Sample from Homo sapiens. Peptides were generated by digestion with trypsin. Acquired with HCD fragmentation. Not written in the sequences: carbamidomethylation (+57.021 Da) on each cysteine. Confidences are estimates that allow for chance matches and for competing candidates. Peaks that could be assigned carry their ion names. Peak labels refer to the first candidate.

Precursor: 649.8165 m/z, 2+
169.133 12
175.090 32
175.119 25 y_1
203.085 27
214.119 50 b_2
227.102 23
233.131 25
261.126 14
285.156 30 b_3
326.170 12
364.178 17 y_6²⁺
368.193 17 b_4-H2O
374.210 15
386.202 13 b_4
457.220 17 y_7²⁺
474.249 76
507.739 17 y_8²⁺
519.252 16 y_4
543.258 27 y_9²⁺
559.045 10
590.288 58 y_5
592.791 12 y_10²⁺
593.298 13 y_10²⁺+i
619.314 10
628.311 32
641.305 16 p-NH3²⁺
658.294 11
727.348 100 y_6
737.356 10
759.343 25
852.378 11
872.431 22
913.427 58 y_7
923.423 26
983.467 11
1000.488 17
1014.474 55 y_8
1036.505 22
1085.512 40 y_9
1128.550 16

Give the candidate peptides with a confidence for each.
{"[+43.0058]-AVATWHANTER": "secure"}

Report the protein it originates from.
SWI/SNF-related matrix-associated actin-dependent regulator of chromatin subfamily A member 2 (SMARCA2, P51531), residues 479 to 489.

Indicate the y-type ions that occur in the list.
y1, y4, y5, y6, y7, y8, y9 and y10.